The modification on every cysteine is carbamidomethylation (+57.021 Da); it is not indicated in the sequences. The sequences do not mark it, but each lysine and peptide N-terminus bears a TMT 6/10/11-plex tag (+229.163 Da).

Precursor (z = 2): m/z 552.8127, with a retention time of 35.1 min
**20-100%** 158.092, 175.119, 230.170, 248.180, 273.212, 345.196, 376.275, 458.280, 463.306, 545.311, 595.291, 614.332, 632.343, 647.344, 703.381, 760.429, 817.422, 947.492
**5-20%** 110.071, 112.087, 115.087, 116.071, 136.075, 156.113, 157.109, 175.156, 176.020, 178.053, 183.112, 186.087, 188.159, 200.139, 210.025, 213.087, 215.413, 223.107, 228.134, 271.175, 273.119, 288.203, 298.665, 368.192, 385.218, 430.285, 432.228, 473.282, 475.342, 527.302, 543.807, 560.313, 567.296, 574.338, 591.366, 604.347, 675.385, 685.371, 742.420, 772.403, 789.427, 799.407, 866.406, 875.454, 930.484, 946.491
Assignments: 175.12 -> y1; 760.43 -> y7; 345.20 -> b1; 817.42 -> b6; 230.17 -> whole tag; 632.34 -> b4; 703.38 -> b5; 158.09 -> y1-NH3; 545.31 -> b3; 614.33 -> b4-H2O; 458.28 -> b2; 647.34 -> y6; 430.29 -> a2; 385.22 -> y3-NH3; 271.18 -> y2-NH3; 112.09 -> imm(R-NH3); 675.39 -> a5; 789.43 -> a6; 200.14 -> int(NL-CO); 685.37 -> b5-H2O; 288.20 -> y2; 543.81 -> parent-H2O^2; 527.30 -> b3-H2O; 604.35 -> a4; 560.31 -> y5; 186.09 -> int(AN); 228.13 -> int(NL); 742.42 -> y7-H2O; 157.11 -> y1-H2O; 473.28 -> y4; 799.41 -> b6-H2O; 273.12 -> int(SAN)
Candidate: DISSANLR
Confidence: confident
Modifications: only the fixed ones; Explained intensity: 66%; Neutral mass: 1103.611 Da; Order not fixed by the main ion series: none

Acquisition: Digestion: trypsin.